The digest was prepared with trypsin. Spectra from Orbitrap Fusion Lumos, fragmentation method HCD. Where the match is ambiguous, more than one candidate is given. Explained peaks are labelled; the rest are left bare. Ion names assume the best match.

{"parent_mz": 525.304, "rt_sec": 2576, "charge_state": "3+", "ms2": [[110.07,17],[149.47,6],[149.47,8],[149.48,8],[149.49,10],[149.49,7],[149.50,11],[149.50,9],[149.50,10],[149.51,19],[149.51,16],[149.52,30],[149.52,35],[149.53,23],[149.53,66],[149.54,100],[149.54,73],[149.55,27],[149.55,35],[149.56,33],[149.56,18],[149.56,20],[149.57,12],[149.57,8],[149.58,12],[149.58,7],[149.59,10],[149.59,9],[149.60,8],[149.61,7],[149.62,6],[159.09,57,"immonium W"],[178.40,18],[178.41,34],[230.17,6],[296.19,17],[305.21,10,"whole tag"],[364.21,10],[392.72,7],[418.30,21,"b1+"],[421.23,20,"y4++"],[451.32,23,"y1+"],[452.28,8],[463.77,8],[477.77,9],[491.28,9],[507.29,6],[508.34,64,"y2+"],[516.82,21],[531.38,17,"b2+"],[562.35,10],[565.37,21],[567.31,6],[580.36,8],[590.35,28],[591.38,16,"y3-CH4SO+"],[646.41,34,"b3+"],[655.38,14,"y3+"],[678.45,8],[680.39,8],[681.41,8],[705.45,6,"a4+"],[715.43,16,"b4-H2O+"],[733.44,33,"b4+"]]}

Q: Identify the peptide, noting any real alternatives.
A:
  [TMTpro]-LIDSWM[Oxidation]GK[TMTpro] (confidence 99%)

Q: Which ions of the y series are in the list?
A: y1, y2, y3 and y4.

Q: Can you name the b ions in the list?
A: b1, b2, b3 and b4.

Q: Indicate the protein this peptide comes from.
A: ATP-dependent DNA helicase Q1 (RECQL, P46063), residues 515 to 522.

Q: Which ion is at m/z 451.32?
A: The m/z 451.32 peak is y1+, meaning the last residue (K), charge 1+.